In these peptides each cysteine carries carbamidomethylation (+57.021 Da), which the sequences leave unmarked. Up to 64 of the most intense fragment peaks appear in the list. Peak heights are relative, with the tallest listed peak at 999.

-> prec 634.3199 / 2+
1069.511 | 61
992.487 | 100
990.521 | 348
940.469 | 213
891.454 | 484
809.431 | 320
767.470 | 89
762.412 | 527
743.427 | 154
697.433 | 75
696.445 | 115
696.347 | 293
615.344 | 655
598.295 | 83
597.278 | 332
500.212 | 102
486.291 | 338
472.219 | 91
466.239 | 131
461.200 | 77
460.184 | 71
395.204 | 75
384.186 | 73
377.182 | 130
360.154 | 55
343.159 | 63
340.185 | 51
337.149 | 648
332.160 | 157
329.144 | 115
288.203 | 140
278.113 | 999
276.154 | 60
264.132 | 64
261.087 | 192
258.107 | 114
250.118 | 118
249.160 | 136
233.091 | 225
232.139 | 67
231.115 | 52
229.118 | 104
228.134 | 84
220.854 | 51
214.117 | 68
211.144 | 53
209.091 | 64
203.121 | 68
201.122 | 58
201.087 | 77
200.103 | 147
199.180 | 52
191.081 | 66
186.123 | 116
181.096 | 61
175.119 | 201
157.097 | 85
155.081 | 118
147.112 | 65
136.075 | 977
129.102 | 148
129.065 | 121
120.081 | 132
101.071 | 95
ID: YNVEFPTELR (confidence 0.99)
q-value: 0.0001
Precursor neutral mass: 1266.625 Da
Residues whose order the peaks leave open: Y1-N2, P6-E8
What each peak is: 175.12 = y1; 288.20 = y2; 615.34 = y5; 762.41 = y6; 891.45 = y7; 990.52 = y8; 278.11 = b2; 377.18 = b3; 261.09 = b2-NH3; 360.15 = b3-NH3; 250.12 = a2; 186.12 = internal NV-CO; 201.12 = internal VE-CO; 214.12 = internal NV; 229.12 = internal VE; 343.16 = internal NVE; 120.08 = immonium F; 136.08 = immonium Y
Likely interfering peptide: AGAEMLVMAYGR [z=2] - 129.07 = b2; 200.10 = b3; 232.14 = y2; 329.14 = b4; 395.20 = y3; 460.18 = b5; 466.24 = y4; 597.28 = y5; 696.35 = y6; 809.43 = y7; 940.47 = y8; 1069.51 = y9

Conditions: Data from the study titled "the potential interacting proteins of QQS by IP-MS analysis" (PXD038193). Biological source: Arabidopsis thaliana. Experimental condition: material: anthers; time: flower stage 12-15; genotype: QQS overexpression (35S:QQS-GFP); extract: anti-GFP immunoprecipitation. The protein sample was treated with trypsin for digestion. Spectra from LTQ, fragmentation method HCD.